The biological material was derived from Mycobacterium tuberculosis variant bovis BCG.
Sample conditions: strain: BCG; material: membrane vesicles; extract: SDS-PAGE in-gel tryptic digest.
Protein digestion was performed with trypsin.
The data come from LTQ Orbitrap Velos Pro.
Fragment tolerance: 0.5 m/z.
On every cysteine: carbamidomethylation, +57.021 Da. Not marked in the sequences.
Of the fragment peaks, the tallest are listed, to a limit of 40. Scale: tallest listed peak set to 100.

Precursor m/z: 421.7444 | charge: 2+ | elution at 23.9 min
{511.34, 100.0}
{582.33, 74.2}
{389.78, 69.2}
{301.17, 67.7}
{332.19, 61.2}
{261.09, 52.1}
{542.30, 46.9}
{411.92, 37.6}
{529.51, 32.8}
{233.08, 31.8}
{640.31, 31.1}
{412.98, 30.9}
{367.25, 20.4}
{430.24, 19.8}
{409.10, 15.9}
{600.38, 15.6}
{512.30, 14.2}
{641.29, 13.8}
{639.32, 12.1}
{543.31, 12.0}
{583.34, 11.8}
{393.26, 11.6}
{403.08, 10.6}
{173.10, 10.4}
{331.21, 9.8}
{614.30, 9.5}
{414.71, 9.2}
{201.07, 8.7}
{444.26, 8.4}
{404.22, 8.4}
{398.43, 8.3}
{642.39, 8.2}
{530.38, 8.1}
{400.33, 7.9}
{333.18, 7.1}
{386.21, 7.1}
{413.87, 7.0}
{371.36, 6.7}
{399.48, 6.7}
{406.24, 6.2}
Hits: {"M[+15.9949]LAPIPGK": 0.99}
Modified residues: oxidation on M1 | Mass error: +1.3 ppm | Matched intensity: 52% | Bond coverage: 4 of 7 | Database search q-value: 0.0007 | Source protein: DNA translocase FtsK (ftsK, P9WNA3) | Location: 426-433 | Taxon: Mycobacterium tuberculosis
Assigned peaks:
a_2: 233.08
b_2: 261.09
y_3: 301.17
b_3: 332.19
y_5: 511.34
y_5 isotope: 512.30
b_5: 542.30
b_5 isotope: 543.31
y_6: 582.33
y_6 isotope: 583.34
b_6: 639.32